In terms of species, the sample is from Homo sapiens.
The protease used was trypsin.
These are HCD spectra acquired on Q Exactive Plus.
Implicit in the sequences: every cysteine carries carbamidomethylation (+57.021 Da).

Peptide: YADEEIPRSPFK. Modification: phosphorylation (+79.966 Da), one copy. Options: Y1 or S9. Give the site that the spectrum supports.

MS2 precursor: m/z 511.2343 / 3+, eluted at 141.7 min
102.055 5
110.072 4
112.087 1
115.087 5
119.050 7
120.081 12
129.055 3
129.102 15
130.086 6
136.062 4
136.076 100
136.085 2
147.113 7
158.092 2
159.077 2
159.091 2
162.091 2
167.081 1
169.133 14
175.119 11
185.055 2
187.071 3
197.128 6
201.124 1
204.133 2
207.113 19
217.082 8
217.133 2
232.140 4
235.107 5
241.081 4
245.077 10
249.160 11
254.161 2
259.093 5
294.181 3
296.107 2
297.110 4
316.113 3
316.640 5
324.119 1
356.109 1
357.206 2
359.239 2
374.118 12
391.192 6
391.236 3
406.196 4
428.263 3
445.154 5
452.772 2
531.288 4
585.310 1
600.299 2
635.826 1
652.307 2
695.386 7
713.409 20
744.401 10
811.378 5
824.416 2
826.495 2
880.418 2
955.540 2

S9 is the modified position, so the peptide reads YADEEIPRS[Phospho]PFK. The ion evidence from b2 at 235.107, y6^2 at 406.196 and y6 at 811.378 matches a modified S9 and not a modification on Y1.

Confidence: almost certain, 99%
Annotation:
147.11	y1 +K
294.18	y2 +F
391.24	y3 +P
811.38	y6 +PRS[Phospho]
406.20	y6^2
235.11	b2 +YA
129.10	y1-H2O
130.09	y1-NH3
713.41	y6-H3PO4
357.21	y6-H3PO4^2
826.50	y7-H3PO4
955.54	y8-H3PO4
600.30	y10-H3PO4^2
635.83	y11-H3PO4^2
207.11	a2
159.08	int AD-CO
187.07	int AD
217.08	int DE-CO
241.08	int EE-H2O
245.08	int DE
254.16	int PR
259.09	int EE
316.11	int ADE
356.11	int DEE-H2O
374.12	int DEE
445.15	int ADEE
102.06	imm E
112.09	imm R-NH3
120.08	imm F
136.08	imm Y